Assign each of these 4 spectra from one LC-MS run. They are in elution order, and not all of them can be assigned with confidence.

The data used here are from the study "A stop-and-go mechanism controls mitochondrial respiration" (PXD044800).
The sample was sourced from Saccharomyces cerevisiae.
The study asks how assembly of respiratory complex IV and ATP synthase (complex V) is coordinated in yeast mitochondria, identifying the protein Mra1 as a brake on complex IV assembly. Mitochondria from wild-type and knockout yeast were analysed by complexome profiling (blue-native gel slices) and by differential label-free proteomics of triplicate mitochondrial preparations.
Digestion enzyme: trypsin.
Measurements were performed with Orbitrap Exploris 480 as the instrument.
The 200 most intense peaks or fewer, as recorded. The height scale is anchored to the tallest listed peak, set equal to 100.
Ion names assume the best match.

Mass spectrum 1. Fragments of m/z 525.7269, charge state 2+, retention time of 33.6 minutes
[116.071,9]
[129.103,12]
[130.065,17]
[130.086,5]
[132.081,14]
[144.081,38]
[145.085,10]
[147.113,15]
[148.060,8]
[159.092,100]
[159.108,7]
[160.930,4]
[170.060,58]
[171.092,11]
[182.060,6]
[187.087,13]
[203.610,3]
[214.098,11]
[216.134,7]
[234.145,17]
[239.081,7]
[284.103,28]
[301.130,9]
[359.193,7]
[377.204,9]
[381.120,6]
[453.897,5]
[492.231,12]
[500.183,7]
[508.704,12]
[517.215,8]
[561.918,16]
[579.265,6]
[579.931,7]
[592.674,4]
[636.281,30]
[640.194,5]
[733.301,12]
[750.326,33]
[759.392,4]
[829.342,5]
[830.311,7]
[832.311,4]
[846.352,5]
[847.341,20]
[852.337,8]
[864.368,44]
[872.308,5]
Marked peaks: y_1+ +K (147.113) | y_2+ +S (234.145) | y_3+ +E(+14.02) (377.204) | y_4+ +D (492.231) | y_5+ +S (579.265) | y_6+ +G (636.281) | y_7+ +N (750.326) | y_8+ +N (864.368) | b_2+ +WN (301.130) | y_1-H2O+ (129.103) | y_1-NH3+ (130.086) | y_2-H2O+ (216.134) | y_3-H2O+ (359.193) | y_7-NH3+ (733.301) | y_8-H2O+ (846.352) | y_8-NH3+ (847.341) | b_2-NH3+ (284.103) | parent-NH3++ (517.215) | W immonium (159.092)
Suggested sequence: WNNGSDE(+14.02)SK [90%]

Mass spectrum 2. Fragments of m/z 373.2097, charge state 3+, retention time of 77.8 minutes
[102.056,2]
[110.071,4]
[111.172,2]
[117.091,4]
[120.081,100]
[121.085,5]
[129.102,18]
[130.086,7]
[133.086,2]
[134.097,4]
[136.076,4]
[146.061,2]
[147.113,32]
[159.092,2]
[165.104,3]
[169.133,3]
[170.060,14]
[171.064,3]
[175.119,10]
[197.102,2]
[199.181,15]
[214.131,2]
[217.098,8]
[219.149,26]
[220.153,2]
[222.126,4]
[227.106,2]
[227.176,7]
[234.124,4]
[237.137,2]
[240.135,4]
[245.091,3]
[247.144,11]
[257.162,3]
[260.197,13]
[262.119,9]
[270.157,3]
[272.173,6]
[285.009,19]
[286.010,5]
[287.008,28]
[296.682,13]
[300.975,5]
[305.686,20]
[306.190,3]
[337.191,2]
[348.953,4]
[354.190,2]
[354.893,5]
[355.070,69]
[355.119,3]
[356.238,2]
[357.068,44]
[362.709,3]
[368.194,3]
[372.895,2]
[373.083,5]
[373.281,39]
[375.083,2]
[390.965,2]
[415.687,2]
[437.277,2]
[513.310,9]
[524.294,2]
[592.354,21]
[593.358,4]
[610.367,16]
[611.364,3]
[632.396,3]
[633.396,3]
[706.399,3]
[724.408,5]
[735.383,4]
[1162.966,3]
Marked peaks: y_1+ +R (175.119) | y_2+ +P (272.173) | y_4+ +P(+15.99)K (513.310) | y_4++ (257.162) | y_5+ +P (610.367) | y_5++ (305.686) | y_6+ +N (724.408) | y_6++ (362.709) | b_2+ +FV (247.144) | y_6-NH3++ (354.190) | a_2+ (219.149) | F immonium (120.081) | F immonium iso1 (121.085) | a_2+ iso1 (220.153) | y_5++ iso1 (306.190)
Suggested sequence: FVFNPP(+15.99)KPR [60%]; alternatively FVFNPPKP(+15.99)R [10%]; alternatively another sequence or form [30%]

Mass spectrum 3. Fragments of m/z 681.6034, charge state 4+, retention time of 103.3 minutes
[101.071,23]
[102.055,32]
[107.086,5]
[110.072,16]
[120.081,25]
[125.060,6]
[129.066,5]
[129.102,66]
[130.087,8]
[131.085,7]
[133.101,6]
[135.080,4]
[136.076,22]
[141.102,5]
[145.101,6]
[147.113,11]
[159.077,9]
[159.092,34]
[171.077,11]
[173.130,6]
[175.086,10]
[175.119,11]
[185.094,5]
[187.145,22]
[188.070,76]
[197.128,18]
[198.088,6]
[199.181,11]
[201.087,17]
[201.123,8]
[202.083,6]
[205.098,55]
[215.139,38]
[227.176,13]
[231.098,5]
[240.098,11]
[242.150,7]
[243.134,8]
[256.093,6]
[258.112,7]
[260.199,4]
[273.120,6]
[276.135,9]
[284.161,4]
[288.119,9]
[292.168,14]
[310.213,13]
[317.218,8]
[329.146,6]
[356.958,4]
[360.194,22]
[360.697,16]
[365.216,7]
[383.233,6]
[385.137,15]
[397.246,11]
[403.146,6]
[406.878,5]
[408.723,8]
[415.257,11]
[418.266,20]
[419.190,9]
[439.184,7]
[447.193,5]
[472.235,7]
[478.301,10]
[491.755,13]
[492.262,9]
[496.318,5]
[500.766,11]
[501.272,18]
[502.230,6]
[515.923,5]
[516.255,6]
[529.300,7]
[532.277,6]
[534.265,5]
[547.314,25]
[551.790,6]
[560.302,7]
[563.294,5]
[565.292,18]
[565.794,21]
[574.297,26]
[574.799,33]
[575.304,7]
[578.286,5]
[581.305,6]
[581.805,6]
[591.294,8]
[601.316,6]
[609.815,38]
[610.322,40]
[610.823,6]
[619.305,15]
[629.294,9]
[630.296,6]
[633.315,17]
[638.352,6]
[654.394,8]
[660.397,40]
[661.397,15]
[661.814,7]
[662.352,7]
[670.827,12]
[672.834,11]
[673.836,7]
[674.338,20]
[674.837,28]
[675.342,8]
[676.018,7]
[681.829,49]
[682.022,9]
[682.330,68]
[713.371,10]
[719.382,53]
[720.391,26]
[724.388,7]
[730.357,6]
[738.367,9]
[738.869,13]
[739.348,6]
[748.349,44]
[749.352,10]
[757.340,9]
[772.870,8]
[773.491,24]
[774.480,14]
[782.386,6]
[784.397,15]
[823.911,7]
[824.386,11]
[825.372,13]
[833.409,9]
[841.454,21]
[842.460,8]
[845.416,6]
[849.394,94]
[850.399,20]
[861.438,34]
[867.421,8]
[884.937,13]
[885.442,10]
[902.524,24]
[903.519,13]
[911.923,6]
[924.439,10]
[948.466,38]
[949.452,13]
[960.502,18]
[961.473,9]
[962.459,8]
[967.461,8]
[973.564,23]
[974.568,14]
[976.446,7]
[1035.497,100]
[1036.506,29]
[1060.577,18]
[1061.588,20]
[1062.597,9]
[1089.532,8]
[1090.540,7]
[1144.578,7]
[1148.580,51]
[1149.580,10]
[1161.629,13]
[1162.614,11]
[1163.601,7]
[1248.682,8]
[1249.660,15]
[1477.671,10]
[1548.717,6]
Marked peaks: y_1+ +K (147.113) | y_2+ +I (260.199) | y_3+ +G (317.218) | y_4+ +T (418.266) | y_5+ +E (547.314) | y_6+ +L (660.397) | y_7+ +I (773.491) | y_8+ +E (902.524) | y_9+ +A (973.564) | y_10+ +S (1060.577) | y_11+ +T (1161.629) | y_12+ +S (1248.682) | y_23+++ (833.409) | b_6+ (719.382) | b_6++ (360.194) | b_7++ +P (408.723) | b_9++ +PS (500.766) | b_10++ +F (574.297) | b_11++ +A (609.815) | b_11+++ (406.878) | b_12++ +E (674.338) | b_13++ +Q (738.367) | y_1-H2O+ (129.102) | y_1-NH3+ (130.087) | y_4-NH3++ (201.123) | y_5-H2O+ (529.300) | b_9-H2O++ (491.755) | b_10-H2O++ (565.292) | b_10-NH3++ (565.794) | b_14-H2O++ (772.870) | b_15-NH3++ (823.911) | b_16-NH3++ (867.421) | b_18-NH3++ (967.461) | b_21-H2O++ (1144.578) | internal SAE (288.119) | internal AEQ (329.146) | internal PPSFAE (629.294) | Q immonium (101.071) | E immonium (102.055) | H immonium (110.072) | F immonium (120.081) | b_6++ iso1 (360.697) | b_10++ iso1 (574.799) | b_10++ iso2 (575.304) | b_11++ iso1 (610.322) | b_11++ iso2 (610.823) | internal PPSFAE iso1 (630.296) | y_6+ iso1 (661.397) | b_12++ iso1 (674.837) | b_12++ iso2 (675.342) | b_6+ iso1 (720.391) | b_13++ iso1 (738.869) | y_9+ iso1 (974.568) | y_10+ iso1 (1061.588) | y_10+ iso2 (1062.597)
Suggested sequence: KPIH(+57.02)ADPPSFAEQSTSAEILETGIK [45%]; alternatively KPIHAD(+57.02)PPSFAEQSTSAEILETGIK [15%]; alternatively K(+57.02)PIHADPPSFAEQSTSAEILETGIK [10%]; alternatively another sequence or form [30%]

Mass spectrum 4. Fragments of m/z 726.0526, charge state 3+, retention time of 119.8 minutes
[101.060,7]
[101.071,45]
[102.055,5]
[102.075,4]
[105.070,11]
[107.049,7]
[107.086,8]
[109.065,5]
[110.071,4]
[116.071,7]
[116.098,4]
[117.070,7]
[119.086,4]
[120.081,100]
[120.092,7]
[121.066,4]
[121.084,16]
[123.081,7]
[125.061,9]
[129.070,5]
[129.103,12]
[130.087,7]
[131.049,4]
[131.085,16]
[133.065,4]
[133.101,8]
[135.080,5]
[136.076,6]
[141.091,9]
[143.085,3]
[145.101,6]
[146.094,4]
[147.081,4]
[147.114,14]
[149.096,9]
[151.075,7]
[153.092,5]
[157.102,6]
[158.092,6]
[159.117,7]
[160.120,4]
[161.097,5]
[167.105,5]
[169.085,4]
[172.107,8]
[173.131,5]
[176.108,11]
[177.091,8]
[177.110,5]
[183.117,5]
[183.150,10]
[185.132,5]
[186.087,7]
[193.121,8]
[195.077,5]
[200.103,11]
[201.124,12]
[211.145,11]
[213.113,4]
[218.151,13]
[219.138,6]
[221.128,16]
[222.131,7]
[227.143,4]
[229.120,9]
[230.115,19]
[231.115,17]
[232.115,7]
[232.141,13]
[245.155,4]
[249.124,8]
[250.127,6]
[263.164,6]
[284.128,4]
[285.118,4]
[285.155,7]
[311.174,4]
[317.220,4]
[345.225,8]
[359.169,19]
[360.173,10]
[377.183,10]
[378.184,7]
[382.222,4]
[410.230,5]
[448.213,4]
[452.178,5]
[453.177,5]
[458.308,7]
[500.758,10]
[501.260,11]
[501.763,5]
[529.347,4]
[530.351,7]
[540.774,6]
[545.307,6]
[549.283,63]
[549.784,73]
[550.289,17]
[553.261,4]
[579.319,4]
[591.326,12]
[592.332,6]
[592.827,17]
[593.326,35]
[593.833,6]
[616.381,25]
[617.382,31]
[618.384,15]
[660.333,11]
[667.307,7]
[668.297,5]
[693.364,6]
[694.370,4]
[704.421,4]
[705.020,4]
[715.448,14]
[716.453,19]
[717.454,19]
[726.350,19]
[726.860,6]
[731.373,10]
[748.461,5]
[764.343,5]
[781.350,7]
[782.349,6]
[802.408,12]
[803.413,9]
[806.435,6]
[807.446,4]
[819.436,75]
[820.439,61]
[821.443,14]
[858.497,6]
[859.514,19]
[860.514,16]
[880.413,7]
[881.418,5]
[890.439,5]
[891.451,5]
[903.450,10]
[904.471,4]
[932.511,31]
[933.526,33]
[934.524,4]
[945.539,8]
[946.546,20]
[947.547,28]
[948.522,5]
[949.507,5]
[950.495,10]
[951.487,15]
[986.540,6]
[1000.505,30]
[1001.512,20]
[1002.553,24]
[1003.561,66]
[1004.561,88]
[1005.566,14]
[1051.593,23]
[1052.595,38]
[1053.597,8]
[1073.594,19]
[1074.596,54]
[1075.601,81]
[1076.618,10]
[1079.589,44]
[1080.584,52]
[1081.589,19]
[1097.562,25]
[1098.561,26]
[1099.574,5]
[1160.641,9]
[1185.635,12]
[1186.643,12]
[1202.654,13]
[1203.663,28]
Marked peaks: y_1+ +K (147.114) | y_2+ +A (218.151) | y_3+ +V (317.220) | y_5+ +NN (545.307) | y_6+ +N(+0.98) (660.333) | y_7+ +A (731.373) | y_8+ +A (802.408) | y_9+ +T (903.450) | y_10+ +P (1000.505) | y_10++ (500.758) | y_11+ +P (1097.562) | y_11++ (549.283) | b_5+ (591.326) | b_6+ +I (704.421) | b_7+ +D (819.436) | b_8+ +I (932.511) | b_9+ +F (1079.589) | y_1-H2O+ (129.103) | y_1-NH3+ (130.087) | y_2-NH3+ (201.124) | y_11-NH3++ (540.774) | b_4-NH3++ (231.115) | a_9+ (1051.593) | internal NVA (285.155) | internal PPTAAN(+0.98) (553.261) | F immonium (120.081) | Y immonium (136.076) | F immonium iso1 (121.084) | y_10++ iso1 (501.260) | y_10++ iso2 (501.763) | y_11++ iso1 (549.784) | y_11++ iso2 (550.289) | b_5+ iso1 (592.332) | y_8+ iso1 (803.413) | b_7+ iso1 (820.439) | b_7+ iso2 (821.443) | y_10+ iso1 (1001.512) | b_9+ iso1 (1080.584) | b_9+ iso2 (1081.589) | y_11+ iso1 (1098.561) | y_11+ iso2 (1099.574)
Suggested sequence: RYGTIIDIFPPTAAN(+0.98)NNVAK [85%]; alternatively RYGTIIDIFPPTAANN(+0.98)NVAK [5%]; alternatively RYGTIIDIFPPTAANNN(+0.98)VAK [5%]